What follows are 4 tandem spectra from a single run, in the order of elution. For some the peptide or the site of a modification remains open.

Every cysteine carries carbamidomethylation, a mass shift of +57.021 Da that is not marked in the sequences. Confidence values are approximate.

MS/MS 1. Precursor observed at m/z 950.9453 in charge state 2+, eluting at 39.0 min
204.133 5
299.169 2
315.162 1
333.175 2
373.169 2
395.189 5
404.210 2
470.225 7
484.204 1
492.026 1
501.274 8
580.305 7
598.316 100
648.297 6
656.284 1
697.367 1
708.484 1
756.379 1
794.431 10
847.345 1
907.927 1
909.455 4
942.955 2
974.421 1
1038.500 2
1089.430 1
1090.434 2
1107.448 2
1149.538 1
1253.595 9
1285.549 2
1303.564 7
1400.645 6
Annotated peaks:
204.133: y2+ +GK
333.175: y3+ +E
404.210: y4+ +A
501.274: y5+ +P
598.316: y6+ +P
794.431: y8+ +PV
909.455: y9+ +D
1038.500: y10+ +E
1253.595: y12+ +SQ
373.169: b4+
648.297: b6+ +QF
1107.448: b10+
1303.564: b12+ +PV
1400.645: b13+ +P
315.162: y3-H2O+
580.305: y6-H2O+
1149.538: y11-NH3+
484.204: b5-NH3+
974.421: b9-H2O+
1089.430: b10-H2O+
1090.434: b10-NH3+
1285.549: b12-H2O+
299.169: internal LGQ
395.189: internal PPAE
Peptide matches: {"SDLGQFSQEDPVPPAEGK": "almost certain"}

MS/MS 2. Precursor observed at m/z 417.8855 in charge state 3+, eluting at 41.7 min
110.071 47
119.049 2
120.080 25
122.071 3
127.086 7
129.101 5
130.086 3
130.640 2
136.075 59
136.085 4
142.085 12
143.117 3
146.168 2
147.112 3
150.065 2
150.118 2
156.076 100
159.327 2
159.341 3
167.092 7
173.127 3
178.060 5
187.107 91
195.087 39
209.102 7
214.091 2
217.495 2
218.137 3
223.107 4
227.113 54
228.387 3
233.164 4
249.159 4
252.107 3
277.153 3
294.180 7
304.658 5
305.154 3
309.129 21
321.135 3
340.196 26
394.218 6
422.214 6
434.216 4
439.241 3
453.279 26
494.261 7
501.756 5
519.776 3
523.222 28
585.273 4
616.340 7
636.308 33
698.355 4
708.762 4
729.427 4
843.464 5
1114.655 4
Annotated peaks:
156.076: y1+ +H
227.113: y2+ +A
340.196: y3+ +L
453.279: y4+ +I
616.340: y5+ +Y
729.427: y6+ +I
843.464: y7+ +N
523.222: b5+
636.308: b6+ +I
209.102: y2-H2O+
187.107: a2+
167.092: internal GH-CO
195.087: internal GH
249.159: internal IY-CO
252.107: internal HN
277.153: internal IY
309.129: internal GHN
422.214: internal GHNI
110.071: H immonium
136.075: Y immonium
Peptide matches: {"N[+0.9840]VGHNIYILAH": "more likely than not", "NVGHN[+0.9840]IYILAH": "less likely"}

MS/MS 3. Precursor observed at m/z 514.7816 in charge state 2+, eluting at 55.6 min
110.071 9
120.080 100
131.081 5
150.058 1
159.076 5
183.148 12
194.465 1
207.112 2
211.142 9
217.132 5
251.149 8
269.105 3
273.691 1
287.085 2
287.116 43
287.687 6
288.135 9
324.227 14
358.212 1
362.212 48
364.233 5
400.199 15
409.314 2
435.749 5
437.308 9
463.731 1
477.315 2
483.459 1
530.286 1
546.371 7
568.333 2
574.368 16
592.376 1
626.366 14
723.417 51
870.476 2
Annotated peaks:
150.058: y1+ +M
287.116: y2+ +H
400.199: y3+ +L
626.366: y5+ +IL
723.417: y6+ +P
362.212: y6++
435.749: y7++ +F
159.076: b2+ +AS
269.105: y2-H2O+
288.135: b3-H2O+
131.081: a2+
183.148: internal PI-CO
211.142: internal PI
251.149: internal LH
324.227: internal PIL
358.212: internal FPI
364.233: internal LLH
437.308: internal PILL
477.315: internal ILLH
574.368: internal PILLH
110.071: H immonium
120.080: F immonium
Peptide matches: {"ASFPILLHM": "almost certain"}

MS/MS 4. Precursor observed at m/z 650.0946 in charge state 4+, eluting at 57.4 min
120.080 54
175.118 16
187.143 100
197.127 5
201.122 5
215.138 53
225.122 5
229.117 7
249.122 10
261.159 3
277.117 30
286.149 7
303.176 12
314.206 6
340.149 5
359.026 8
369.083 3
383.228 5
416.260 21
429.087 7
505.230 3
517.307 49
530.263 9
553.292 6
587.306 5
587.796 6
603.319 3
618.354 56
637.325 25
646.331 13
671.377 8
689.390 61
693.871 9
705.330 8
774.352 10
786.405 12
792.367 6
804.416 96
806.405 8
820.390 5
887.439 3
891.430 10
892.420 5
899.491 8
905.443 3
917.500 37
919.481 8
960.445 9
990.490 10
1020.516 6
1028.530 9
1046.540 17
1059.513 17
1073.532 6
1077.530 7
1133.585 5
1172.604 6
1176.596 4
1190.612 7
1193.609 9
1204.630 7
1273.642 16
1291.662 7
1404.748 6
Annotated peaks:
175.118: y1+ +R
303.176: y2+ +Q
416.260: y3+ +L
517.307: y4+ +T
618.354: y5+ +T
689.390: y6+ +A
804.416: y7+ +D
917.500: y8+ +L
1046.540: y9+ +E
1193.609: y10+ +F
215.138: b2+ +TL
314.206: b3+ +V
1133.585: b11+
1204.630: b12+ +A
1291.662: b13+ +S
646.331: b13++
1404.748: b14+ +L
286.149: y2-NH3+
671.377: y6-H2O+
786.405: y7-H2O+
899.491: y8-H2O+
1028.530: y9-H2O+
197.127: b2-H2O+
383.228: b4-H2O+
1273.642: b13-H2O+
637.325: b13-H2O++
693.871: b14-H2O++
187.143: a2+
201.122: internal SL
229.117: internal DI
249.122: internal FE-CO
261.159: internal LF
277.117: internal FE
505.230: internal FELD
120.080: F immonium
Peptide matches: {"TLVSVPHGNDIASLFELDATTLQR": "almost certain"}

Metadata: Source species: Homo sapiens. The fragments were produced by HCD.